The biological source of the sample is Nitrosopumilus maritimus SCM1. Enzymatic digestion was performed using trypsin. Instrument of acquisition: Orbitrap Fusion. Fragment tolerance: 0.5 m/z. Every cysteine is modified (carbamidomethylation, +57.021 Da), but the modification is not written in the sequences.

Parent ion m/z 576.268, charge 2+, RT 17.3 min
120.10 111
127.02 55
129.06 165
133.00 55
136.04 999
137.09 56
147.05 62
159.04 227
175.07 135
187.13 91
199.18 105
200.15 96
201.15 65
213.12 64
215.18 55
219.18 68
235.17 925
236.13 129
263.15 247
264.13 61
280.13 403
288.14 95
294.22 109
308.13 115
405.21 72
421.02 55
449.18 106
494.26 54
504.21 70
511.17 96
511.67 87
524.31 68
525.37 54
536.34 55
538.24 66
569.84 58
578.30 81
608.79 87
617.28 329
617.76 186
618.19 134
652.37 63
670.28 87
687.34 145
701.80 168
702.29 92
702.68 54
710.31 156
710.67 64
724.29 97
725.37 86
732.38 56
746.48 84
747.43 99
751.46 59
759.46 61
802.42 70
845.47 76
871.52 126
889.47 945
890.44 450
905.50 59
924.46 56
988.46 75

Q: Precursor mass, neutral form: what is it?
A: 1150.521 Da = 2 × (m/z − 1.00728).

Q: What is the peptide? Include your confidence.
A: YVSDYTEFK (very strong)

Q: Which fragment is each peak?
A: 147.05 = y1; 294.22 = y2; 524.31 = y4; 687.34 = y5; 802.42 = y6; 889.47 = y7; 988.46 = y8; 263.15 = b2; 129.06 = y1-H2O; 405.21 = y3-H2O; 670.28 = y5-NH3; 235.17 = a2; 120.10 = imm F; 890.44 = y7 isotope

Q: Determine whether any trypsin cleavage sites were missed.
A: Zero.

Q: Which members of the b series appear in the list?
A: b2.